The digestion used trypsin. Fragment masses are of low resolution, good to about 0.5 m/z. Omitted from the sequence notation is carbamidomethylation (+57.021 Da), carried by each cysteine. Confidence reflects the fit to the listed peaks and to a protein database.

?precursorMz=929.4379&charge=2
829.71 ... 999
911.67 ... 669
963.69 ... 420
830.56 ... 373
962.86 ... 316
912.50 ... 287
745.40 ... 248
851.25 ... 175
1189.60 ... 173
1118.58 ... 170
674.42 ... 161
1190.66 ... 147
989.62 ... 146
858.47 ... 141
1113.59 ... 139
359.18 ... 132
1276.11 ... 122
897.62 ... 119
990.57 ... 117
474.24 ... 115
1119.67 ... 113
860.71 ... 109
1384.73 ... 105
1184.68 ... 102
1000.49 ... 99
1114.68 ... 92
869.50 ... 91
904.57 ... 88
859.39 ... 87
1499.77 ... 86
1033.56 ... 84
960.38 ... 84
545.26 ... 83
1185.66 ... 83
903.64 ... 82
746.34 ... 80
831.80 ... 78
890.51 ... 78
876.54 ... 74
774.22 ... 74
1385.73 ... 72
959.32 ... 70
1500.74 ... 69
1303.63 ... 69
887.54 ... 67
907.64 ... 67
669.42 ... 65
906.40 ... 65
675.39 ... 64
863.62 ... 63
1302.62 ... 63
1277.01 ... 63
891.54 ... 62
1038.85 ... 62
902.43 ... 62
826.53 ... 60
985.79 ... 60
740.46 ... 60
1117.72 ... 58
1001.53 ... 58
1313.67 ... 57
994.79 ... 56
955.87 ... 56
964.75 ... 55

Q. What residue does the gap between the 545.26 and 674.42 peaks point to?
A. The spacing of 129.16 matches glutamate (E), whose residue mass is 129.04.

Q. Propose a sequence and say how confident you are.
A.
* LSPEEIAEMIAEADPDK (99%)

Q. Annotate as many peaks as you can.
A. 359.18 [y3], 474.24 [y4], 545.26 [y5], 669.42 [b6], 674.42 [y6], 675.39 [y6 13C], 740.46 [b7], 745.40 [y7], 746.34 [y7 13C], 829.71 [y15(2+)], 858.47 [y8], 859.39 [y8 13C], 869.50 [b8], 989.62 [y9], 990.57 [y9 13C], 1000.49 [b9], 1001.53 [b9 13C], 1113.59 [b10], 1114.68 [b10 13C], 1118.58 [y10], 1119.67 [y10 13C], 1184.68 [b11], 1185.66 [b11 13C], 1189.60 [y11], 1190.66 [y11 13C], 1302.62 [y12], 1313.67 [b12], 1384.73 [b13], 1385.73 [b13 13C], 1499.77 [b14], 1500.74 [b14 13C]

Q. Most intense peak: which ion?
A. The ion at m/z 829.71 is y15(2+), corresponding to the last 15 residues (PEEIAEMIAEADPDK), charge 2+.

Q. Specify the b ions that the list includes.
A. b6, b7, b8, b9, b10, b11, b12, b13 and b14.

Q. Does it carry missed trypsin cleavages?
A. No missed cleavages.

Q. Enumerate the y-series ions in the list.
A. y3, y4, y5, y6, y7, y8, y9, y10, y11, y12 and y15.